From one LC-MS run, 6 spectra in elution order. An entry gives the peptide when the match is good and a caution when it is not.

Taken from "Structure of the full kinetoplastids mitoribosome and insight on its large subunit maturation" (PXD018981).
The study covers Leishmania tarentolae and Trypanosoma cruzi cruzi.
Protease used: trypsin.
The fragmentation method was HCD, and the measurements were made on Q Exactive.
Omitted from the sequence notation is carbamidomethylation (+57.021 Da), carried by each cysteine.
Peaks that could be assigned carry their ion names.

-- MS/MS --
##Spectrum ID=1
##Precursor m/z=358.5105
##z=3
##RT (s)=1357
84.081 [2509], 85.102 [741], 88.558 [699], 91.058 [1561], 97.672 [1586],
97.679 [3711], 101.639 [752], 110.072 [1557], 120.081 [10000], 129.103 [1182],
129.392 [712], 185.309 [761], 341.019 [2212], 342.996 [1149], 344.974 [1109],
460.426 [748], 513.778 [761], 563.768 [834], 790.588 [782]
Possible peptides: unassigned
Neutral mass: 1072.510 Da

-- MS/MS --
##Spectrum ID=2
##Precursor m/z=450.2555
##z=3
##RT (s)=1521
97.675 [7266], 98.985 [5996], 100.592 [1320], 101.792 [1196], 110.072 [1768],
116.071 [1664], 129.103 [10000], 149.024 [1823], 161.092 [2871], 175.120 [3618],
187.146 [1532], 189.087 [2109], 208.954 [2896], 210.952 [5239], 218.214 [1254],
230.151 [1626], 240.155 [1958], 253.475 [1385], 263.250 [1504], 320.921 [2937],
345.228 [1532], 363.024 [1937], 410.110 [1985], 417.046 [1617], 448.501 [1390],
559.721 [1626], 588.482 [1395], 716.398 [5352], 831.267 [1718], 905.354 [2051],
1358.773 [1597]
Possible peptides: unknown
Neutral mass: 1347.745 Da

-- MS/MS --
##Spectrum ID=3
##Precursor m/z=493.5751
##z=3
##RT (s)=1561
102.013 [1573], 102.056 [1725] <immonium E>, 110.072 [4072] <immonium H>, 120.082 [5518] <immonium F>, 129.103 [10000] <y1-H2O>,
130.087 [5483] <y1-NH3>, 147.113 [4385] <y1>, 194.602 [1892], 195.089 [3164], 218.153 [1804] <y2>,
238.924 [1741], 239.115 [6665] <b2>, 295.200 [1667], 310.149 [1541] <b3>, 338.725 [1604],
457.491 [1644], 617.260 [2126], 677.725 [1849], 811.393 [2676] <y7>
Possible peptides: {"THAKTEEETSFAK": "high, 90%"}
Modified residues: none; Precursor mass error: -1.0 ppm; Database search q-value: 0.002; Neutral mass: 1477.703 Da

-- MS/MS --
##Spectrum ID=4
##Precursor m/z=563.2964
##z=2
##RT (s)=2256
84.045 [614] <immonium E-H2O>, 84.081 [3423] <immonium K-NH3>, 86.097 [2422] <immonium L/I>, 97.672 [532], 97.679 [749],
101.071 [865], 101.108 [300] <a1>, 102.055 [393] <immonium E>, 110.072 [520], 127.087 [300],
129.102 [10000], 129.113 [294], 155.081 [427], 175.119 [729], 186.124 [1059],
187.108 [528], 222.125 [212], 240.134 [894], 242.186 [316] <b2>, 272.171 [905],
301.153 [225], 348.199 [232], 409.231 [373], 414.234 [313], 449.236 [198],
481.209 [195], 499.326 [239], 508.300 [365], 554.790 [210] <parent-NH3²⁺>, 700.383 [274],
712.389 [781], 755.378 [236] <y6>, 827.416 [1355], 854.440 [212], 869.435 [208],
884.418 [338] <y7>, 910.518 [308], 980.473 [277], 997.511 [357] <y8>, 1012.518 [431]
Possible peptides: {"KLEEM[+15.9949]FLSL": "very low, 30%"}
Neutral mass: 1124.578 Da

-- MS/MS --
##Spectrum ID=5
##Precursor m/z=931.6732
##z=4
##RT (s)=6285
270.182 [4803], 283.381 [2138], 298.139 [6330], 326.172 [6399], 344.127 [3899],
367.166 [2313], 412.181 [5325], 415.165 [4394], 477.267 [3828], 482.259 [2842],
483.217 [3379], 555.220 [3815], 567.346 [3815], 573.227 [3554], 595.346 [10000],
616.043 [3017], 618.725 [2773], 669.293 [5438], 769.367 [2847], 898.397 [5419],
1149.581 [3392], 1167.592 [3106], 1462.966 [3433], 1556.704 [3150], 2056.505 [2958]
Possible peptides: no reliable match
Neutral mass: 3722.664 Da

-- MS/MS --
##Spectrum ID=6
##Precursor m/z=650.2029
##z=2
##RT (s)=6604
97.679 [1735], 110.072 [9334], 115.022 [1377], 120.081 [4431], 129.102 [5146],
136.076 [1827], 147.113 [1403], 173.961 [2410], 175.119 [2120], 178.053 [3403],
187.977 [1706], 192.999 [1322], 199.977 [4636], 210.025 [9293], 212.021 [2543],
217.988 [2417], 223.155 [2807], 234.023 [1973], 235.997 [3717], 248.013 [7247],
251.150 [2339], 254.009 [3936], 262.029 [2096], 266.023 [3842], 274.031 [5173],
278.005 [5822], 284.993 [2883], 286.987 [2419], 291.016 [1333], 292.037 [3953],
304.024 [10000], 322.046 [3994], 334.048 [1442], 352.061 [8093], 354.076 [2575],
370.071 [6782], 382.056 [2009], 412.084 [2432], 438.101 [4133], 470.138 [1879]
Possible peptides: unidentified
Neutral mass: 1298.391 Da